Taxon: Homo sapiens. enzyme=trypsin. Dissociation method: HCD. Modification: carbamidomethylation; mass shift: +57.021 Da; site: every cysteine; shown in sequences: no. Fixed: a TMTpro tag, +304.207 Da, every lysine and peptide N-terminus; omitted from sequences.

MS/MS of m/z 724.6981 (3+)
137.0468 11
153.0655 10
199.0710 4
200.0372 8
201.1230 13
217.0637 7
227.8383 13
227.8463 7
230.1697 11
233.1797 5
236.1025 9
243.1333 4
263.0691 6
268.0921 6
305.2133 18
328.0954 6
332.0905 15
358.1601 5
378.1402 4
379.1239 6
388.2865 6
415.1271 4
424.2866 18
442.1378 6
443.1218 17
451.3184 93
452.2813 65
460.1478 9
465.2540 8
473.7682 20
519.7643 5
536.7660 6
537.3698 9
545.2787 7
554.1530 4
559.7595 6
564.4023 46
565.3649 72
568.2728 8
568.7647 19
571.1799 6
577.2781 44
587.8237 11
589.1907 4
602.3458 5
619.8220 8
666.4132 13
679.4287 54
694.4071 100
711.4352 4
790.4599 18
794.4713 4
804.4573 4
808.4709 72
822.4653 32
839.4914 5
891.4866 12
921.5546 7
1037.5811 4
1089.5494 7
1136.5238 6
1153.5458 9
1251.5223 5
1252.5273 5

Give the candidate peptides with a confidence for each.
  FLEQS(+79.97)M(+15.99)DIEDLK	high, 99%

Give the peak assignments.
451.32 y1; 564.40 y2; 679.43 y3; 808.47 y4; 921.55 y5; 452.28 b1; 565.36 b2; 694.41 b3; 822.47 b4; 1251.52 b7; 790.46 y4-H2O; 804.46 b4-H2O; 891.49 b5-H3PO4; 1153.55 b7-H3PO4; 424.29 a1; 537.37 a2; 666.41 a3; 794.47 a4; 243.13 internal LE; 263.07 internal M(+15.99)D; 358.16 internal DIE; 305.21 cleaved tag; 1252.53 b7 M+1

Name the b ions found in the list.
b1, b2, b3, b4 and b7.

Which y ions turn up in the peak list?
y1, y2, y3, y4 and y5.